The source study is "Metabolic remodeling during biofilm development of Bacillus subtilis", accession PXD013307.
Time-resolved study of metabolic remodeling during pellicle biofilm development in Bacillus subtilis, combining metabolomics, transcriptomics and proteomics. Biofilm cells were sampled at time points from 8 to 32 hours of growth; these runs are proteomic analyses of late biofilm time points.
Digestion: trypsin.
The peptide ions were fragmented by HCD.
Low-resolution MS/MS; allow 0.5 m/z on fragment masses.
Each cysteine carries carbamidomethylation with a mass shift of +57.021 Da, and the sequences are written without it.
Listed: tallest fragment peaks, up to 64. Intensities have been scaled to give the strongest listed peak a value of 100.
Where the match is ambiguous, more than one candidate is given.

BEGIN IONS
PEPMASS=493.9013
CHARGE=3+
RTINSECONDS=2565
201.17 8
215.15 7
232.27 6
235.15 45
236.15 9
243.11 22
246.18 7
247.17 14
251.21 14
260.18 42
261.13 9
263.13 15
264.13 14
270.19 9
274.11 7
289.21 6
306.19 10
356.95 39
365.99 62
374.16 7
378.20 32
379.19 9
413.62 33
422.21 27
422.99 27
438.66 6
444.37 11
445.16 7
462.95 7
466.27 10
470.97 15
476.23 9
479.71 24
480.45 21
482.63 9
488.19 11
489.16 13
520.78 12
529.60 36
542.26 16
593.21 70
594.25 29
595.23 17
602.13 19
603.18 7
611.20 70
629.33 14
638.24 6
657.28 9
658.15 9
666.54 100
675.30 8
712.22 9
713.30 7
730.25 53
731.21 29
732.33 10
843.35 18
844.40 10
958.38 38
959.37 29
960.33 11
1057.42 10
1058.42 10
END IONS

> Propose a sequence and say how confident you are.
MQYVDIHTWMR (99%)

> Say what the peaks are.
260.18 (b2); 289.21 (y2-NH3); 306.19 (y2); 365.99 (y5^2); 422.21 (y6^2); 422.99 (b3); 444.37 (b7^2); 479.71 (y7^2); 529.60 (y8^2); 593.21 (y4); 594.25 (y4 isotope); 611.20 (y9^2); 675.30 (y10^2); 712.22 (y5-H2O); 730.25 (y5); 731.21 (y5 isotope); 843.35 (y6); 844.40 (y6 isotope); 958.38 (y7); 959.37 (y7 isotope); 1057.42 (y8)

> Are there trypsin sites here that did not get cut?
No, none.

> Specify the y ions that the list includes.
y2, y4, y5, y6, y7, y8, y9 and y10.